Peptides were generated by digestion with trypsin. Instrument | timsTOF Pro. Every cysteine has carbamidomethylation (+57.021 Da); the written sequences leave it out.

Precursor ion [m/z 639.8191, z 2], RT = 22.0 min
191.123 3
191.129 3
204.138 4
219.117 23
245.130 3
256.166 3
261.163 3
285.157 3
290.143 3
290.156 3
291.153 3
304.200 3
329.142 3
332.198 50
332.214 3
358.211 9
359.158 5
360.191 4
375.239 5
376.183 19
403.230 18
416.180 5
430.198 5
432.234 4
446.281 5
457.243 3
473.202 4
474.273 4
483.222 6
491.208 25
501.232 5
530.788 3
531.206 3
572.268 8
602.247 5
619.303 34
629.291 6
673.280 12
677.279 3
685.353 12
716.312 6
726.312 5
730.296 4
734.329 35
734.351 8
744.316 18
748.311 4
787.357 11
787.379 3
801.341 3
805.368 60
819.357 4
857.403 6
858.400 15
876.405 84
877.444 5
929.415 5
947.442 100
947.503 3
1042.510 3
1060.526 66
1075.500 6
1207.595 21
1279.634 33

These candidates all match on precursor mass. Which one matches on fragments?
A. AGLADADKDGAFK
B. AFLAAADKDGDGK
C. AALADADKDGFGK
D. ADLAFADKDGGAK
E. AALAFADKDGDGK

Option B: AFLAAADKDGDGK.

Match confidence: confident
Annotation: 256.166: LAA internal, 304.200: a3, 332.198: b3, 359.158: y4-NH3, 375.239: a4, 376.183: y4, 403.230: b4, 416.180: DKDG internal, 430.198: y9-NH3²⁺, 473.202: y5-H2O, 474.273: b5, 491.208: y5, 619.303: y6, 716.312: y7-H2O, 734.329: y7, 787.357: y8-H2O, 805.368: y8, 858.400: y9-H2O, 876.405: y9, 947.442: y10, 1042.510: y11-H2O, 1060.526: y11, 1075.500: b11, 1207.595: y12